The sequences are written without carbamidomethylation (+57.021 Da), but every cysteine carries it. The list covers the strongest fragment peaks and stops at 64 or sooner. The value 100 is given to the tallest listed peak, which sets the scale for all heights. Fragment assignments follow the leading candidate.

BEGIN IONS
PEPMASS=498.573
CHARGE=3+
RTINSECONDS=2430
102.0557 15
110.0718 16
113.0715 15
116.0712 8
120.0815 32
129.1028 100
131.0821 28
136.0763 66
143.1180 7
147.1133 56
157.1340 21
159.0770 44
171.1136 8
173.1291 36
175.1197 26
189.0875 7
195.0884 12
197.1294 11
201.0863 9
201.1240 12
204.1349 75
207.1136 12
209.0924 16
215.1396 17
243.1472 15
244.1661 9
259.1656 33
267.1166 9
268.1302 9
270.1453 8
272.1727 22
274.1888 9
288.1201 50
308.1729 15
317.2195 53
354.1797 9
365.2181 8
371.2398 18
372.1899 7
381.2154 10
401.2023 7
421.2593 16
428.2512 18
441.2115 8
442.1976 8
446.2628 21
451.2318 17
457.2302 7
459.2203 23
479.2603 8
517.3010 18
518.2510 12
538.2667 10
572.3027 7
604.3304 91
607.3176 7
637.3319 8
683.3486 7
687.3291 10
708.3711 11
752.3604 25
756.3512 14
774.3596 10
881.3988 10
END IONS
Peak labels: Y immonium 136.0763, y1 175.1197, H immonium 110.0718, b4 421.2593, E immonium 102.0557, b3 308.1729, b2 195.0884, y2 274.1888
Peptide: HGILYNDYDEVR, 90%
Elemental formula: C66H96N18O22
Theoretical neutral mass: 1492.6947 Da
Bond coverage: 5 of 11
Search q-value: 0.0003
Neutral mass: 1492.697 Da
Probable co-eluting peptide: NKESIDSLSAELGK, 3+, precursor 497.60. Ions: y1 147.1133, y2 204.1349, b2 243.1472, y3 317.2195, b3 372.1899, y4 446.2628, b4 459.2203, y5 517.3010, b5 572.3027, y6 604.3304, b6 687.3291

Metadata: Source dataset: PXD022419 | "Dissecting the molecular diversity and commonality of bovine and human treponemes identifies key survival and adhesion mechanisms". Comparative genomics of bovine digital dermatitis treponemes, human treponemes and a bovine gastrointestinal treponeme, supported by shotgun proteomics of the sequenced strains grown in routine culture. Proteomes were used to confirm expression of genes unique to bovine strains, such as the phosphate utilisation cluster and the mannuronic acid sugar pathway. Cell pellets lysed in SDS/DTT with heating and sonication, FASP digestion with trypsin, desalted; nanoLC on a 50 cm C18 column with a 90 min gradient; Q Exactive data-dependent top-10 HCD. Experimental condition: material: cell pellet. The proteins had been digested by trypsin. Instrument used: Q Exactive.